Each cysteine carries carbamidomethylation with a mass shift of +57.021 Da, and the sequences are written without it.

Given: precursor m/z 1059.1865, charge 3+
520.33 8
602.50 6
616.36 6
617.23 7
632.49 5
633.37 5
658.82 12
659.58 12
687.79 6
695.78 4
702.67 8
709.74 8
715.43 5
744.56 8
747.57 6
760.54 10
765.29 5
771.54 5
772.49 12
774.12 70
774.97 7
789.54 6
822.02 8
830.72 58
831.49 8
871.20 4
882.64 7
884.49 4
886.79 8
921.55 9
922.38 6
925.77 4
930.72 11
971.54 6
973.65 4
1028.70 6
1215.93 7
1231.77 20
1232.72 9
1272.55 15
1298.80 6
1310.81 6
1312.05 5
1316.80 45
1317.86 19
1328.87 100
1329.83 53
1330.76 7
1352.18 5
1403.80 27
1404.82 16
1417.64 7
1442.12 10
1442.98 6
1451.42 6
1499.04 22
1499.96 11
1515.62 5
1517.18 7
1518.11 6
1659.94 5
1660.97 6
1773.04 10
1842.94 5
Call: NN(-17.03)GGGHLNHSLFWELLSPNSEEKGTVVEK
How sure: very low
Competing matches: N(-17.03)NGGGHLNHSLFWELLSPNSEEKGTVVEK, very low
The fragments leave the site open.
Labelled peaks, assuming the first:
520.33,b6
632.49,y6
633.37,b7
658.82,y12(2+)
702.67,y13(2+)
747.57,b8
760.54,y7
774.12,b14(2+)
830.72,b15(2+)
871.20,y16-H2O(2+)
884.49,b9
921.55,b17-H2O(2+)
930.72,b17(2+)
971.54,b10
1231.77,b12
1232.72,b12 isotope
1272.55,y22(2+) or b23(2+)
1298.80,y12-H2O
1316.80,y12
1317.86,y12 isotope
1328.87,y23(2+)
1403.80,y13
1404.82,y13 isotope
1442.12,b27-H2O(2+) or b27-NH3(2+)
1515.62,b28(2+)
1659.94,b15
1660.97,b15 isotope
1773.04,b16
1842.94,b17-NH3

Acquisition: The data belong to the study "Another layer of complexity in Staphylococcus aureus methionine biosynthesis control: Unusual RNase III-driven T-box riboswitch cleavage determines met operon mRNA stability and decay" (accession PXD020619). Sample species: Staphylococcus aureus subsp. aureus str. Newman. Protease: trypsin. The spectra were recorded with CID fragmentation. Expect fragment mass errors of up to 0.5 m/z.